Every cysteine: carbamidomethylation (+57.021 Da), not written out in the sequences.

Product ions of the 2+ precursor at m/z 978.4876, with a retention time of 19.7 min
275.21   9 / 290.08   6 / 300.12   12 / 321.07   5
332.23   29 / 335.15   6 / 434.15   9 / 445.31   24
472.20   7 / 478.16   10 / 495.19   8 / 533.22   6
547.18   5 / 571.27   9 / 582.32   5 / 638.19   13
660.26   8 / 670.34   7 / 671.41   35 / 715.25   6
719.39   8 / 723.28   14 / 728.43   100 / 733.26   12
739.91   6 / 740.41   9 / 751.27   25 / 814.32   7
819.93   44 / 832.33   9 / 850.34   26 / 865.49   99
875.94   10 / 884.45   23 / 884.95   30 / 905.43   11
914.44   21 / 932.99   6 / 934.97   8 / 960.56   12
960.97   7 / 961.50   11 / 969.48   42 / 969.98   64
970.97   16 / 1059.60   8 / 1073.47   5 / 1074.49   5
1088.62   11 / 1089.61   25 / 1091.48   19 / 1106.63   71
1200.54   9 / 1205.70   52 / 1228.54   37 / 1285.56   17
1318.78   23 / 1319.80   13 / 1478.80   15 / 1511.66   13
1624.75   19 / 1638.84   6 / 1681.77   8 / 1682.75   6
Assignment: STECCLVQIHGPELGKK
Reliability: 99%
Modifications: only the fixed ones | Theoretical neutral mass: 1954.9605 Da | Mass error: +0.1 ppm | Intensity explained: 85% | Backbone bonds with an ion: 14 of 16 | Protein match: diguanylate cyclase (MXAN_1525, Q1DC46) | Species: Myxococcus xanthus
Annotation: 275.21: y2, 290.08: int EC, 300.12: b3-H2O, 321.07: int CC, 332.23: y3, 434.15: int CCL, 445.31: y4, 478.16: b4, 533.22: int CCLV, 638.19: b5, 671.41: y6, 723.28: a6, 728.43: y7, 733.26: b6-H2O, 739.91: y13++, 740.41: y13++ M+1, 751.27: b6, 819.93: y14++, 832.33: b7-H2O, 850.34: b7, 865.49: y8, 875.94: y15-NH3++, 884.45: y15++, 884.95: y15++ M+1, 905.43: b16++, 934.97: y16++, 960.56: y9-H2O, 969.48: precursor-H2O++, 969.98: precursor-NH3++, 1073.47: b9-H2O, 1088.62: y10-H2O, 1089.61: y10-NH3, 1091.48: b9, 1106.63: y10, 1205.70: y11, 1228.54: b10, 1285.56: b11, 1318.78: y12, 1478.80: y13, 1511.66: b13, 1624.75: b14, 1638.84: y14, 1681.77: b15

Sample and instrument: The origin of the sample is Myxococcus xanthus DK 1622. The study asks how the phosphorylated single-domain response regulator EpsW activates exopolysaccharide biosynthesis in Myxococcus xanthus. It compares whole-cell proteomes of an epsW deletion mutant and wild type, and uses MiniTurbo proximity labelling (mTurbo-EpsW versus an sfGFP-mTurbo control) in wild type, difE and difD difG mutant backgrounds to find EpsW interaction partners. Sample details: strain: DK1622 background; material: cells. The peptides result from digestion with trypsin. Mass spectrometer: Orbitrap Exploris 480. Fragmentation method: HCD.